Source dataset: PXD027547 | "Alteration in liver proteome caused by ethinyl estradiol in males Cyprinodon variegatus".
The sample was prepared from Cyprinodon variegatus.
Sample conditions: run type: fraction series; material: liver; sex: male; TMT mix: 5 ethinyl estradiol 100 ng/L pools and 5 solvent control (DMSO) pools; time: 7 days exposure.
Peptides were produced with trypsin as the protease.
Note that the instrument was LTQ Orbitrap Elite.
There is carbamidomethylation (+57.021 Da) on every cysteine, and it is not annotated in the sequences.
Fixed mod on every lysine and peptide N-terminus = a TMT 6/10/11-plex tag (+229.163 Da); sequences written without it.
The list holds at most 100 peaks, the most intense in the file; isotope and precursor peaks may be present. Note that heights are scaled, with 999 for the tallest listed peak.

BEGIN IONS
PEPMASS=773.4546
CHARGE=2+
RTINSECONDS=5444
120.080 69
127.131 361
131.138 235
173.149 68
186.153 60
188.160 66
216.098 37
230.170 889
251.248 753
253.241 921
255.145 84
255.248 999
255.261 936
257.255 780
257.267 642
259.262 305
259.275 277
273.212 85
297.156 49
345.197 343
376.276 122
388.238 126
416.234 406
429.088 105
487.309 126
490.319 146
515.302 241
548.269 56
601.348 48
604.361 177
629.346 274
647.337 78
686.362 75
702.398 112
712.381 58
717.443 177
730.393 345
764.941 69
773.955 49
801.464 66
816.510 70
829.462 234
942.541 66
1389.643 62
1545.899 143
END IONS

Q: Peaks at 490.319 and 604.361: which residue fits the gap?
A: The interval measures 114.042 and matches asparagine (N), residue mass 114.043.

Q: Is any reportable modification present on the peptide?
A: No modifications to list.

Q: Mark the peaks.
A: 230.170 (intact tag); 416.234 (b2); 127.131 (reporter ion); 730.393 (b5); 345.197 (b1); 629.346 (b4); 515.302 (b3); 131.138 (reporter ion); 829.462 (b6); 604.361 (y3); 717.443 (y4); 490.319 (y2); 1545.899 (precursor); 388.238 (a2); 487.309 (a3); 376.276 (y1); 702.398 (a5); 816.510 (y5); 764.941 (precursor-NH3++); 942.541 (b7); 801.464 (a6); 712.381 (b5-H2O); 601.348 (a4)

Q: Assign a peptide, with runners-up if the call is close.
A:
#1 DAVNTVINNK 0.99

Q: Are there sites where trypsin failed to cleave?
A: None were missed.